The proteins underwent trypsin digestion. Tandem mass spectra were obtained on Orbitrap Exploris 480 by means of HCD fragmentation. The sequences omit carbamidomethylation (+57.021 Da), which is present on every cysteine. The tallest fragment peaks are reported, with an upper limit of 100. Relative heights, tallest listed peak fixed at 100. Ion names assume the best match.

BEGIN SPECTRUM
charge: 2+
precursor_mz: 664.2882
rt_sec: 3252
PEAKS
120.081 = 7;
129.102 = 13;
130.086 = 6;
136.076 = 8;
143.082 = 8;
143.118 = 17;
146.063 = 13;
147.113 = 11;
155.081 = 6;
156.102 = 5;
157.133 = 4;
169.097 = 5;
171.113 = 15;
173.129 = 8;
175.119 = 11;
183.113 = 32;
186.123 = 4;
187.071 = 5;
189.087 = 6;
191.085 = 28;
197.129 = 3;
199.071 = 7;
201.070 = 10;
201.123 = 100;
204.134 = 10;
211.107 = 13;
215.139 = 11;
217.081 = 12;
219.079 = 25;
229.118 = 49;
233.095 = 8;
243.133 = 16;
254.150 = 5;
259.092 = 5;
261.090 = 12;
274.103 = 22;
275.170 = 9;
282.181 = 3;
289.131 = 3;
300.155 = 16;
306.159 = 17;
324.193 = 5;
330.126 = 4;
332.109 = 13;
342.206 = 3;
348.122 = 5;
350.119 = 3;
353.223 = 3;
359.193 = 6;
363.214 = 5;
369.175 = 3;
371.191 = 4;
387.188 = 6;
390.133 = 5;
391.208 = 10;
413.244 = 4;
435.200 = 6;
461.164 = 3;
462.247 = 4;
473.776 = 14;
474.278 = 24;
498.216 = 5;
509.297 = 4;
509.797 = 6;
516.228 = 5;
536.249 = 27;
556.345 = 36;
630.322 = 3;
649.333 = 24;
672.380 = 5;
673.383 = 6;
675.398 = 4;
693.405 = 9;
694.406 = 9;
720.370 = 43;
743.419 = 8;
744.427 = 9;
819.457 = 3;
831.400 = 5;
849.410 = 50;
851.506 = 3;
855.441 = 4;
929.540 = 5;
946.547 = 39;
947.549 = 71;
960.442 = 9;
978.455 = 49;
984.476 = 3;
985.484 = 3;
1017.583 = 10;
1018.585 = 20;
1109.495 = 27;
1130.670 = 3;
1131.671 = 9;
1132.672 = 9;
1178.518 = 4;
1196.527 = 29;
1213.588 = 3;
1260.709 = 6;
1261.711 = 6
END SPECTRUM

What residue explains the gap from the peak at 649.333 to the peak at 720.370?
Spacing 71.037 -> alanine (A), residue mass 71.037.

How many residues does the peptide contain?
The peptide has 11 residues.

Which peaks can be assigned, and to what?
mz,ion
175.119,y1
306.159,y2
435.200,y3
536.249,y4
649.333,y5
720.370,y6
849.410,y7
978.455,y8
1109.495,y9
1196.527,y10
219.079,b2
350.119,b3
289.131,y2-17
831.400,y7-18
960.442,y8-18
1178.518,y10-18
201.070,b2-18
332.109,b3-18
191.085,a2
330.126,internal-EEA
348.122,internal-SME
390.133,internal-MEE

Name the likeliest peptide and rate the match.
#1 MSMEEAITEMR | 99%
Probable second peptide in the scan: EVISEGLELAPGVHPALAGK, charge 3, m/z 663.03; its peaks: y1 147.113, y2 204.134, b2 229.118, y3 275.170, y6 556.345, y7 693.405, y10 946.547, y11 1017.583, y12 1130.670